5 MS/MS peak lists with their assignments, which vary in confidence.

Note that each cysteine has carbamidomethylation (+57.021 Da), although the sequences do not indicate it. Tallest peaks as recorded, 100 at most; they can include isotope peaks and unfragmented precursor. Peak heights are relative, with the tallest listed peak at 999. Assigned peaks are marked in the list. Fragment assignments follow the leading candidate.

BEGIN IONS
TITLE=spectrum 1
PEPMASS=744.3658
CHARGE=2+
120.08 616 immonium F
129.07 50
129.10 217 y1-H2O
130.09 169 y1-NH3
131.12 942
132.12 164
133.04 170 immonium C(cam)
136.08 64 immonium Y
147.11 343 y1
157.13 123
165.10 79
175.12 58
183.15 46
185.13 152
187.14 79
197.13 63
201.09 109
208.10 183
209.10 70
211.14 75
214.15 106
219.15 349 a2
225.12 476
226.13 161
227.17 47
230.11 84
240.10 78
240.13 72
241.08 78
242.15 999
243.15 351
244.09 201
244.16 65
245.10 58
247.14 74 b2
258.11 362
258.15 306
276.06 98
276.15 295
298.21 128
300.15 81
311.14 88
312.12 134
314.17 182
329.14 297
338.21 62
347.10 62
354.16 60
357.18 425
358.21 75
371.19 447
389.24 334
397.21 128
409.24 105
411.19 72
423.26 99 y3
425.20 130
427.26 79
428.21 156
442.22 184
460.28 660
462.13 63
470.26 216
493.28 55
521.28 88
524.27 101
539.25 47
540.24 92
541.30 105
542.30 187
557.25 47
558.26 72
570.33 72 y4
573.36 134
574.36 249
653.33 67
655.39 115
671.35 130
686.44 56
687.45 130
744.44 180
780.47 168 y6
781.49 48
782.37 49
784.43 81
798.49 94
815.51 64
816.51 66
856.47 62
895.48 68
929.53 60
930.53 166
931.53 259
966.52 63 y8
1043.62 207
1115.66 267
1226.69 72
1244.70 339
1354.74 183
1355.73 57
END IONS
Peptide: VFCDADPLFYIK - fairly high
Monoisotopic mass: 1486.7166 Da
Intensity explained: 14%
Cleavages seen: 6 of 11
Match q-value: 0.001
Precursor neutral mass: 1486.717 Da

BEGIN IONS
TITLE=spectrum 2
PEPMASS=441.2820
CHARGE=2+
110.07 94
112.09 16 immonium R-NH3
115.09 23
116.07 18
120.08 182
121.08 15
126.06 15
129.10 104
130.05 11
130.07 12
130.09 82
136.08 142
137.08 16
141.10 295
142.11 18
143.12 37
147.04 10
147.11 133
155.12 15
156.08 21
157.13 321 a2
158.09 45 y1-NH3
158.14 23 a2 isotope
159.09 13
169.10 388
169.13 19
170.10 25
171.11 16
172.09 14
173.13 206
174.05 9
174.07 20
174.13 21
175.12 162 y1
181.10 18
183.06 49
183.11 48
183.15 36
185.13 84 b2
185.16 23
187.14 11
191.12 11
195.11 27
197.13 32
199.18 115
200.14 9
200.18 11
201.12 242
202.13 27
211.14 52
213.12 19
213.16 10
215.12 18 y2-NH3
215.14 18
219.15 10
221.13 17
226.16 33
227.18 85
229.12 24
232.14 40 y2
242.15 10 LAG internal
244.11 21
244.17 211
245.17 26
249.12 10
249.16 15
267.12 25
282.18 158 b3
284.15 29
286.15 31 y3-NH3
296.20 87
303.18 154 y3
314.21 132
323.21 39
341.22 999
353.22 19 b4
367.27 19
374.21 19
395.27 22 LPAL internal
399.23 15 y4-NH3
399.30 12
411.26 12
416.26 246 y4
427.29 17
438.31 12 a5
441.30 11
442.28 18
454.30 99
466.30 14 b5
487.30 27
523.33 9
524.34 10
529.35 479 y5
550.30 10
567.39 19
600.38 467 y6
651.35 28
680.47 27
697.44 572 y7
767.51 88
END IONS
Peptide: ALPALLAGR - high
Monoisotopic mass: 880.5494 Da
Intensity explained: 37%
Cleavages seen: 7 of 8
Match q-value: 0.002
Precursor neutral mass: 880.549 Da

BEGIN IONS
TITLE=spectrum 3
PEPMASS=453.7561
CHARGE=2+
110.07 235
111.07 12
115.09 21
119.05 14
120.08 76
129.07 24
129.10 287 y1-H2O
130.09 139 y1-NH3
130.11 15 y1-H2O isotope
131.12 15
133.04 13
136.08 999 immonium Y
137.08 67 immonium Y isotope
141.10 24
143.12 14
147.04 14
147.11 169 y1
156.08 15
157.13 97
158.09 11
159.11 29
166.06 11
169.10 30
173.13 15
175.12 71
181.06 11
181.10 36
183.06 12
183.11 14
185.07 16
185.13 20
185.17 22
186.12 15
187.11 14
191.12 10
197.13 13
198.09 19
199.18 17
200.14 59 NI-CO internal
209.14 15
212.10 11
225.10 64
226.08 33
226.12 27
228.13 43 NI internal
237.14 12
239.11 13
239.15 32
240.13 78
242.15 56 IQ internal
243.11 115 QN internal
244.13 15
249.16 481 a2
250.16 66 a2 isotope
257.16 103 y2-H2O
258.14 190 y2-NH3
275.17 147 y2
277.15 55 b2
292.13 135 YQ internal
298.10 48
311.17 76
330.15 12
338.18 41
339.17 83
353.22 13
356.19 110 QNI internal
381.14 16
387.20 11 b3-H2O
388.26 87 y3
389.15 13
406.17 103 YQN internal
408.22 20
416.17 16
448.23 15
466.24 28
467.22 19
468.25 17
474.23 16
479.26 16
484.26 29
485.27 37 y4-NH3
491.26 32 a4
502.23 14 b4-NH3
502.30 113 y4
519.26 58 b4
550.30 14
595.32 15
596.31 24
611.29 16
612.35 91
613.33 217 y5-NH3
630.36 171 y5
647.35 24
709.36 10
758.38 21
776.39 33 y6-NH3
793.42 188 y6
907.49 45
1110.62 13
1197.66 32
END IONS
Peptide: LYQNIQK - low; LYQNLQK - low
Precursor neutral mass: 905.498 Da

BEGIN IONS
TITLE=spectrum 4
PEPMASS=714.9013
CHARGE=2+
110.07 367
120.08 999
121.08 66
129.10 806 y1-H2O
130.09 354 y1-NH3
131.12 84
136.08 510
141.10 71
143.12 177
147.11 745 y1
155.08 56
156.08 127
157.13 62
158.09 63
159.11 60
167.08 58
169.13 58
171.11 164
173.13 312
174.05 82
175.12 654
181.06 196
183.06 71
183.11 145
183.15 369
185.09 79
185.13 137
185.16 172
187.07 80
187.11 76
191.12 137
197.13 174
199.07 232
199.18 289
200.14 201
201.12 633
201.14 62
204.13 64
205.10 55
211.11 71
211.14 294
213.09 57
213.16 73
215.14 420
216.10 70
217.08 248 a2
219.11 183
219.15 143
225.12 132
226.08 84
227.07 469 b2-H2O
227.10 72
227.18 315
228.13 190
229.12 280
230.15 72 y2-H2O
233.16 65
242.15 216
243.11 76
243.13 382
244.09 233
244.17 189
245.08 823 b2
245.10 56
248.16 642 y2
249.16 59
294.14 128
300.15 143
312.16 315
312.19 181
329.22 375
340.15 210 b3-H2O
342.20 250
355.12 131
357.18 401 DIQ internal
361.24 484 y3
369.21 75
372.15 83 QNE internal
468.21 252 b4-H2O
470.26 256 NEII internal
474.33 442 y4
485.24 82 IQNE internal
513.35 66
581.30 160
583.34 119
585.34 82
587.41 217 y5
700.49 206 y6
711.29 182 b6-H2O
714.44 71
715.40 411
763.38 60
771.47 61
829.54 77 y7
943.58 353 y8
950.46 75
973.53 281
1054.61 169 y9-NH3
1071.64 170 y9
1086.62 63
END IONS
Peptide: EDIQNEIILLTK - high
Monoisotopic mass: 1427.7872 Da
Intensity explained: 36%
Cleavages seen: 10 of 11
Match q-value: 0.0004
Precursor neutral mass: 1427.788 Da

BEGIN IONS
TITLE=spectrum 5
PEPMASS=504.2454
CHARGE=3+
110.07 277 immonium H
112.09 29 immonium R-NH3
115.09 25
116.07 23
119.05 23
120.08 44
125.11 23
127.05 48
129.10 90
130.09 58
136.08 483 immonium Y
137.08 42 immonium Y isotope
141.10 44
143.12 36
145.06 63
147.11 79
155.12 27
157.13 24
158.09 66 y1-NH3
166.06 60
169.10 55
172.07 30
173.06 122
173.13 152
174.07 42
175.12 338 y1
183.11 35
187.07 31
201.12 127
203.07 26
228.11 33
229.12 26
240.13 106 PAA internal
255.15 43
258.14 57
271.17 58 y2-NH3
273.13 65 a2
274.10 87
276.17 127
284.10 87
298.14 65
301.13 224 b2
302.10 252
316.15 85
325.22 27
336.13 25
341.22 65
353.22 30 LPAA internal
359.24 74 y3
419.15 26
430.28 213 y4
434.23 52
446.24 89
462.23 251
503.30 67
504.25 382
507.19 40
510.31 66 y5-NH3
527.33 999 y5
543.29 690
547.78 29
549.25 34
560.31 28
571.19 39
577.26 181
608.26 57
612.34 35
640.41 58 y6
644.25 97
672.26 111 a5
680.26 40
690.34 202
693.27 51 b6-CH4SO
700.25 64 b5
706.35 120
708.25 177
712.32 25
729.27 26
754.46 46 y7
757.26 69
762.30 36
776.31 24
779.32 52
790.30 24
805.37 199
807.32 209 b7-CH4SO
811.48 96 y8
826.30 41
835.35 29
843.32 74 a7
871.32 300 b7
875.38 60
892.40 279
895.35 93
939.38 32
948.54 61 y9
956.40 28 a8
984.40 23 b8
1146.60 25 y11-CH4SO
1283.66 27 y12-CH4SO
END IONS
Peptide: YHM(ox)DHGNLPAALR - high
Monoisotopic mass: 1509.7147 Da
Intensity explained: 42%
Cleavages seen: 9 of 12
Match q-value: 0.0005
Precursor neutral mass: 1509.714 Da

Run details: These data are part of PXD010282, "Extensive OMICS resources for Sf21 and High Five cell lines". Species in the dataset: Spodoptera frugiperda and Trichoplusia ni. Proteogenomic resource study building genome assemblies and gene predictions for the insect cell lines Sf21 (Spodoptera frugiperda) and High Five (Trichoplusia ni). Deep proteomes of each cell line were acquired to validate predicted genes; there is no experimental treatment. The proteins had been digested by trypsin. Fragment m/z values are singly charged equivalents where a charge could be assigned, and as recorded otherwise.